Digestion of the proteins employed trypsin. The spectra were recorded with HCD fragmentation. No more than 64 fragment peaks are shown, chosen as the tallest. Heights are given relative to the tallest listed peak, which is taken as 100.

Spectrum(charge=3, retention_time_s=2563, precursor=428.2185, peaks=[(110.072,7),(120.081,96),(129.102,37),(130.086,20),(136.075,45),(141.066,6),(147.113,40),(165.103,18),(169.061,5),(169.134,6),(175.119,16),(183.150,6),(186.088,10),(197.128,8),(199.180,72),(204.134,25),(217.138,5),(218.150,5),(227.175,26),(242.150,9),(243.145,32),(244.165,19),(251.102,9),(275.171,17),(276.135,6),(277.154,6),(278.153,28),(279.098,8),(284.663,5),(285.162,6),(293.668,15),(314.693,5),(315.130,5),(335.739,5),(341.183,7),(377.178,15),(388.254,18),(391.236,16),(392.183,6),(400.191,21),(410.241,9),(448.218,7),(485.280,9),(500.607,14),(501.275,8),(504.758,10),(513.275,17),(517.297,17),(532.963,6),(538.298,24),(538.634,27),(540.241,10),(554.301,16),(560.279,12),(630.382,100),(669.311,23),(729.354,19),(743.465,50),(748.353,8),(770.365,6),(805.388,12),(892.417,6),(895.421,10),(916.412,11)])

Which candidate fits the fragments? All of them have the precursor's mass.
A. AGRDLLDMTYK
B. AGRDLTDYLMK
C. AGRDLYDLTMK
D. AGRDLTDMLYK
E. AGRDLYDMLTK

B, namely AGRDLTDYLMK. Matching b and y ions: 5 for A, 10 for B, 6 for C, 7 for D and 5 for E.

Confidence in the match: very high, 99%
Fragment matches:
y1-H2O+ 129.10
y1-NH3+ 130.09
Imm-Y 136.08
y1+ 147.11
y2+ 278.15
b3+ 285.16
y6-NH3++ 377.18
y3+ 391.24
int(DYL) 392.18
b4+ 400.19
a5+ 485.28
b5+ 513.28
y4+ 554.30
b7+ 729.35
y6+ 770.37
b8+ 892.42